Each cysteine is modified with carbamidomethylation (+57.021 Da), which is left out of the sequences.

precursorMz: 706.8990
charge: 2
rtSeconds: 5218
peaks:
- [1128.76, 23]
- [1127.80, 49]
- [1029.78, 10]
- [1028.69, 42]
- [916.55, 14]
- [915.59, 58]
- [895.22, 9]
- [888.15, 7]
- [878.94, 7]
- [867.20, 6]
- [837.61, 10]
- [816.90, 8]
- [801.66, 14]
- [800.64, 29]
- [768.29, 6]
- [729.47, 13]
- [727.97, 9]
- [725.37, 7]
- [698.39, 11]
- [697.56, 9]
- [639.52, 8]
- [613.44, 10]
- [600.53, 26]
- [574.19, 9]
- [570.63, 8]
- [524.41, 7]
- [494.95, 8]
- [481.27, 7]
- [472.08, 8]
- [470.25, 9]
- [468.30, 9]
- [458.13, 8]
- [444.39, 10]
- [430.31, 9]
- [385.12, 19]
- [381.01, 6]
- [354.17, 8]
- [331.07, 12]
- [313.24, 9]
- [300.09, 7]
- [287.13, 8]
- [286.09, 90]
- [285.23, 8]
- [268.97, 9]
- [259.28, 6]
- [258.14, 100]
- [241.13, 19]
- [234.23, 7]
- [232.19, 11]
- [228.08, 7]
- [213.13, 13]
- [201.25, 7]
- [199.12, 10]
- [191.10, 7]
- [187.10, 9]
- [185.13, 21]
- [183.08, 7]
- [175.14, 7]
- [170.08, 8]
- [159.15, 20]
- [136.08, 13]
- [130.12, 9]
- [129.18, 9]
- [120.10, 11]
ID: WVVIDAEGLVVGR (99%)
Theoretical neutral mass: 1411.7823 Da; Matched intensity: 58%; Bond coverage: 10 of 12; Organism: Methylorubrum extorquens; Order taken from the database: W1-V2, G8-L9
Fragment assignments:
175.14	y(1)
232.19	y(2)
331.07	y(3)
430.31	y(4)
600.53	y(6)
729.47	y(7)
800.64	y(8)
915.59	y(9)
1028.69	y(10)
1127.80	y(11)
286.09	b(2)
385.12	b(3)
613.44	b(5)
313.24	y(3)-H2O
258.14	a(2)
470.25	a(4)
801.66	y(8) isotope
916.55	y(9) isotope
1029.78	y(10) isotope
1128.76	y(11) isotope

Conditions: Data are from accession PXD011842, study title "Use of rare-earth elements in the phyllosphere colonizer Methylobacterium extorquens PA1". Taxon: Methylorubrum extorquens PA1. Conditions of this sample: strain: PA1; material: bacterial cells. Digestion was done with trypsin. For these measurements the instrument was Orbitrap Fusion and fragmentation was done by HCD. Expect fragment mass errors of up to 0.5 m/z.